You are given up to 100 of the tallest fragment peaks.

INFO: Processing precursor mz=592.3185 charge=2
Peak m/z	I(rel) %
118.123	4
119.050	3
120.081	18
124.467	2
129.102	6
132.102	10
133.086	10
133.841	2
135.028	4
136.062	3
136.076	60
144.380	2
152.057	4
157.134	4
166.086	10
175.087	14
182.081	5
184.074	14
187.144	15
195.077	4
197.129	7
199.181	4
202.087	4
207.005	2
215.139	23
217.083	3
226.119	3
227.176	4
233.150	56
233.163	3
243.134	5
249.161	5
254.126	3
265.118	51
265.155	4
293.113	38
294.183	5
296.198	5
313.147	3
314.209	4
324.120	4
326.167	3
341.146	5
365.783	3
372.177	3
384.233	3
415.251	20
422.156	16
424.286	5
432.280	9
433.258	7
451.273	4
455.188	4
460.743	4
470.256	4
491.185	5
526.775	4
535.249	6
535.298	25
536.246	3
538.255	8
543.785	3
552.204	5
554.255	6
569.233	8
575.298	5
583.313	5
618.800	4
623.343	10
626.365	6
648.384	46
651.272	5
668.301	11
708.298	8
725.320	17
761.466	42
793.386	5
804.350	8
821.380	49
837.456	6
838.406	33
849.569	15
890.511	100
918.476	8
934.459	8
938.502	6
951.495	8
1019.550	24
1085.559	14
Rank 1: NPENNVGLITL, 0.99
Modifications: none; Elemental formula: C51H86N14O18; Precursor mass error: -1.7 ppm; Bond coverage: 8 of 10; Measured neutral mass: 1182.622 Da; Stretches of unproven order: N1-E3
Fragment assignments: 132.10 = y1, 233.15 = y2, 341.15 = b3, 455.19 = b4, 569.23 = b5, 668.30 = b6, 725.32 = b7, 838.41 = b8, 951.50 = b9, 215.14 = y2-H2O, 195.08 = b2-NH3, 324.12 = b3-NH3, 552.20 = b5-NH3, 651.27 = b6-NH3, 708.30 = b7-NH3, 821.38 = b8-NH3, 934.46 = b9-NH3, 583.31 = parent-H2O²⁺, 554.26 = internal-PENNV
Apparently also in the isolation window: YEELLNRVF, 2+, precursor 591.81. Ions: 166.09 = y1, 265.16 = y2, 293.11 = b2, 422.16 = b3, 535.30 = y4, 648.38 = y5, 761.47 = y6, 890.51 = y7, 1019.55 = y8

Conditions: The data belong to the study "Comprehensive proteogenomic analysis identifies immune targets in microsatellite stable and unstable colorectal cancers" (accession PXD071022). This sample is of Homo sapiens origin. The workflow contained no protease digestion step. MS used: Orbitrap Ascend.